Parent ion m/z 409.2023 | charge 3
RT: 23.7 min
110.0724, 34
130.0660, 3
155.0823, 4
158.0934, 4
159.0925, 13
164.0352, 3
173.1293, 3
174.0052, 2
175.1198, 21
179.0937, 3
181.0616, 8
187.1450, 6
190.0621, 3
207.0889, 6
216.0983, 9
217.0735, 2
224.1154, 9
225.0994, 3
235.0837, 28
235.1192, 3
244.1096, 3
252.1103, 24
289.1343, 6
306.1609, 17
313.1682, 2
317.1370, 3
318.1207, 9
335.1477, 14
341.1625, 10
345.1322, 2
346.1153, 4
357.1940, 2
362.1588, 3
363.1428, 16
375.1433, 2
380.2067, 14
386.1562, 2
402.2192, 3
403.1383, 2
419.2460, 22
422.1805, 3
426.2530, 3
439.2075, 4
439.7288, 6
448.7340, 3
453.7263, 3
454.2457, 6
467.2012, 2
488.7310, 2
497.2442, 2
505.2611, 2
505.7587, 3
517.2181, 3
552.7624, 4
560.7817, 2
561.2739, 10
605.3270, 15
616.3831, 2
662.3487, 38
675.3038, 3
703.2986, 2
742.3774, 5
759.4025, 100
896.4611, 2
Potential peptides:
- SQNHPGWLMR | 99%
Modifications: none
Molecular formula: C53H80N18O14S
Theoretical neutral mass: 1224.5822 Da
Error: +2.3 ppm
Explained intensity: 71%
Protein: Insulin receptor (INSR, P06213)
Protein positions: 572-581
Protein's organism: Homo sapiens
Observed mass: 1224.585 Da
Order not shown by the fragments: S1-Q2
Identified fragments:
ion	m/z
imm H	110.07
internal PG	155.08
y1-NH3	158.09
imm W	159.09
y1	175.12
b2	216.10
internal NH-CO	224.12
b4-H2O++	225.10
internal HP	235.12
internal GW	244.11
internal NH	252.11
y2-NH3	289.13
y2	306.16
internal PGW	341.16
internal GWL	357.19
y6++	380.21
y3-NH3	402.22
y3	419.25
a4	439.21
y7++	448.73
internal PGWL	454.25
b4	467.20
y8-NH3++	497.24
y8++	505.76
y9-NH3++	561.27
y4	605.33
y5	662.35
y6-NH3	742.38
y6	759.40
y7	896.46

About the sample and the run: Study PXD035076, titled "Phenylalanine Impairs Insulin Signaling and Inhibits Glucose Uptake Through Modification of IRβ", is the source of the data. Organism: Homo sapiens. Sample conditions: strain: HepG2; material: cells; genotype: ectopic expression of FLAG-tagged insulin receptor; extract: anti-FLAG immunoprecipitation of insulin receptor, on-bead trypsin digest. Peptides were generated by digestion with trypsin. Precursors were fragmented using HCD; instrument: Orbitrap Fusion Lumos.